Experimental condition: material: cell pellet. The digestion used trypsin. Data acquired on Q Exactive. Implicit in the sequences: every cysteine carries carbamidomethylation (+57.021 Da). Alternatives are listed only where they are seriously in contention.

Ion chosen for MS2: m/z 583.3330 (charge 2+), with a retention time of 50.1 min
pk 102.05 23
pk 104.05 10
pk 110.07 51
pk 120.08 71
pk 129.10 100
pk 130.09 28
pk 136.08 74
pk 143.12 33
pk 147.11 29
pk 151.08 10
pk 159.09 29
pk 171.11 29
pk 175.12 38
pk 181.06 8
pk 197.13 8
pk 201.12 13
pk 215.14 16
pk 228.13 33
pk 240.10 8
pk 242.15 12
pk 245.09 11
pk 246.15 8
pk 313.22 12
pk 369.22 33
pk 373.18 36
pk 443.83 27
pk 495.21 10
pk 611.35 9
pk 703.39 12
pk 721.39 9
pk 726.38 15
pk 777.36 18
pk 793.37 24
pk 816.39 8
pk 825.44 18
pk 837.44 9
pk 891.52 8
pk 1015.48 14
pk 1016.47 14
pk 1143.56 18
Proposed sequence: VAGLVDIEPPR (0.99)
Mods: none
Molecular formula: C52H88N14O16
Theoretical neutral mass: 1164.6503 Da
Mass error: +1.0 ppm
Matched intensity: 26%
Backbone bonds with an ion: 7 of 10
Residues the ladder does not order: V1-A2, I7-E8
Annotated peaks: immonium E 102.05, a2 143.12, b2 171.11, y1 175.12, b3 228.13, int AGL 242.15, y3 369.22, y5 611.35, y6 726.38, y7 825.44